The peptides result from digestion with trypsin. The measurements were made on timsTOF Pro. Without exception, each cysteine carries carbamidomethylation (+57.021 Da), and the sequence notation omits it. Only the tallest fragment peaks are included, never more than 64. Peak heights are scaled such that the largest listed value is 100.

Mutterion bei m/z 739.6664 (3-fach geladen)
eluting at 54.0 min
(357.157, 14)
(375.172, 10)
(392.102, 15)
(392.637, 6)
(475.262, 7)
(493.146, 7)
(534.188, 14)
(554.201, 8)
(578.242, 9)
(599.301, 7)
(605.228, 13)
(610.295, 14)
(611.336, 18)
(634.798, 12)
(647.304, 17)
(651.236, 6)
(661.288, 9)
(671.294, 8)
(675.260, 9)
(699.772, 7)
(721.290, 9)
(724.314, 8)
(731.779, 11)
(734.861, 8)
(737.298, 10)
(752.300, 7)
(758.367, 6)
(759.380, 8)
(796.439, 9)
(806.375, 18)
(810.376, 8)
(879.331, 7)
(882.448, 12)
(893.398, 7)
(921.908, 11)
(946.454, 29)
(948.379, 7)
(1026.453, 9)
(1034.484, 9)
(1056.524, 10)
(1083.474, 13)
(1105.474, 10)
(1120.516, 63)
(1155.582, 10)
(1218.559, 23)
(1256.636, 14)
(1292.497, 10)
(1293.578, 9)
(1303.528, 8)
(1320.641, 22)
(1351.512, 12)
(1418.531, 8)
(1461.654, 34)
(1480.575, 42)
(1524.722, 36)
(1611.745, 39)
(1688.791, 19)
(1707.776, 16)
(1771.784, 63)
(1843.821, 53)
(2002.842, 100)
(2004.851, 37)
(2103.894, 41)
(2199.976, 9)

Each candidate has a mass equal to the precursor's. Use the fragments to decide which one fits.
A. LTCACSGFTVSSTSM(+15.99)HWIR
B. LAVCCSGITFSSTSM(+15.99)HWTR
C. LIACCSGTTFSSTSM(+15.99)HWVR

Answer: A, LTCACSGFTVSSTSM(+15.99)HWIR.

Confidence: 99%
Annotated peaks: y(4) 611.336, y(5) +M(+15.99) 758.367, y(7) +TS 946.454, y(9) +SS 1120.516, y(10)(2+) +V 610.295, y(11) +T 1320.641, y(13) +GF 1524.722, y(14) +S 1611.745, y(14)(2+) 806.375, y(15) +C 1771.784, y(16)(2+) +A 921.908, y(17) +C 2002.842, y(18) +T 2103.894, b(3) +LTC 375.172, y(7)-CH4SO 882.448, y(10)-CH4SO 1155.582, y(11)-CH4SO 1256.636, y(15)-CH4SO 1707.776, b(3)-H2O 357.157, b(6)-H2O 675.260, b(8)-H2O 879.331, int(CAC) 392.102